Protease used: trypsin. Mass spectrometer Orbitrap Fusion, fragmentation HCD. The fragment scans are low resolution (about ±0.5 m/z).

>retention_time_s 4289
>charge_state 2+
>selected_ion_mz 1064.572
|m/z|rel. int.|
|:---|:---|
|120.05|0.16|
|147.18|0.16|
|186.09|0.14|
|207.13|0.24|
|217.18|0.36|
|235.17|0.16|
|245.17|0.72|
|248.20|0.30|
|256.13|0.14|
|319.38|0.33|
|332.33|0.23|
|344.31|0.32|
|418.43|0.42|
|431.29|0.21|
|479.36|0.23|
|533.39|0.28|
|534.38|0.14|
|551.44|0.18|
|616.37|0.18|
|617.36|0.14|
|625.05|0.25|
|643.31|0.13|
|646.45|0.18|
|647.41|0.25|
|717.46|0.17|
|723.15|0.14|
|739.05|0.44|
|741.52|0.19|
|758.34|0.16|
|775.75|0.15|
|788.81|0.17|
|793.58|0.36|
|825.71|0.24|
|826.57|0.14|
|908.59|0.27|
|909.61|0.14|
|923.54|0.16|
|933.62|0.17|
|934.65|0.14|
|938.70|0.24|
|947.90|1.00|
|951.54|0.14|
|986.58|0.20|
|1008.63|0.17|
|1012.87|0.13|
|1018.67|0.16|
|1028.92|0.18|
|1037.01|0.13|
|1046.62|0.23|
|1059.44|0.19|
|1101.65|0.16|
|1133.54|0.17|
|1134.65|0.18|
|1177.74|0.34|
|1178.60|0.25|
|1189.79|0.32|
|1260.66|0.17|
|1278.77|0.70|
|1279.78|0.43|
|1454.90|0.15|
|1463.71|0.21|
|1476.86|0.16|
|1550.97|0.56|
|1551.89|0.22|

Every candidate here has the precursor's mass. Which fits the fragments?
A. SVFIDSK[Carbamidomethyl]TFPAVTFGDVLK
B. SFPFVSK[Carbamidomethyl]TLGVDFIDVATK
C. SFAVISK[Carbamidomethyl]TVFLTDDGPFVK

Option B. The counts of b and y ions that match are 4 for A, 20 for B and 3 for C.

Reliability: 90%
Explained peaks: 120.05 (imm. F), 147.18 (y1), 207.13 (a2), 217.18 (b2-H2O), 235.17 (b2), 248.20 (y2), 319.38 (y3), 332.33 (b3), 418.43 (y4), 479.36 (b4), 533.39 (y5), 646.45 (y6), 647.41 (b6-H2O), 793.58 (y7), 825.71 (y15++), 908.59 (y8), 909.61 (y8 M+1), 923.54 (a8), 933.62 (b8-H2O), 947.90 (y17++), 951.54 (b8), 1046.62 (y10-H2O or b9-H2O), 1177.74 (y11), 1178.60 (y11 M+1), 1278.77 (y12), 1279.78 (y12 M+1), 1454.90 (a13), 1550.97 (y14), 1551.89 (y14 M+1)